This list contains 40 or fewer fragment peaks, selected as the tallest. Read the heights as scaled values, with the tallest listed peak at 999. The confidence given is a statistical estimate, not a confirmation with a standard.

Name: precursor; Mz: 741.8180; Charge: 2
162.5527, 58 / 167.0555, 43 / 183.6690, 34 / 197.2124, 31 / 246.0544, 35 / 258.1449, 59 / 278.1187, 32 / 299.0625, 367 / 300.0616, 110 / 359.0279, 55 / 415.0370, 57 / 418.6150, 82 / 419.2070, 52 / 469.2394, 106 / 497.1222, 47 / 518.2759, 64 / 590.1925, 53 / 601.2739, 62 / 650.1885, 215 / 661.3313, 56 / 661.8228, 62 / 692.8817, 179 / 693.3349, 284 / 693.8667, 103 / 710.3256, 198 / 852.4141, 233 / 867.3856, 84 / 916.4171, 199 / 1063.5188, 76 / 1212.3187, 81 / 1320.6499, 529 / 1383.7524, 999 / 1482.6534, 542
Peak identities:
mz,ion
419.21,y3
518.28,y4
916.42,y8
258.14,b2
469.24,b5-H3PO4
867.39,b9-H3PO4
1063.52,b11-H3PO4
First choice: KES[Phospho]AAPEGDVPM[Oxidation]R
Probability: 90%
Monoisotopic mass: 1481.6222 Da; Share of listed intensity explained: 12%; Bond coverage: 4 of 12; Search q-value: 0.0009; Source protein: Dihydropyrimidinase-related protein 5 (dpysl5b, A0A6P6NTF4); Residues: 505-517; Measured neutral mass: 1481.621 Da

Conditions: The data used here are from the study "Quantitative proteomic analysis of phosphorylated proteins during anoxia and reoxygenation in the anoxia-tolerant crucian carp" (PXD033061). Species of origin: Carassius carassius. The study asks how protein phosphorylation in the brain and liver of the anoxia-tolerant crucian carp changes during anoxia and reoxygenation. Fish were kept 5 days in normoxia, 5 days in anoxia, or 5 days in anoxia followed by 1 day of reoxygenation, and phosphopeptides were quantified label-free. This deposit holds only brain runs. Experimental condition: material: brain; extract: phosphopeptides (TiO2 enrichment). Digestion: trypsin. Acquisition instrument: Q Exactive.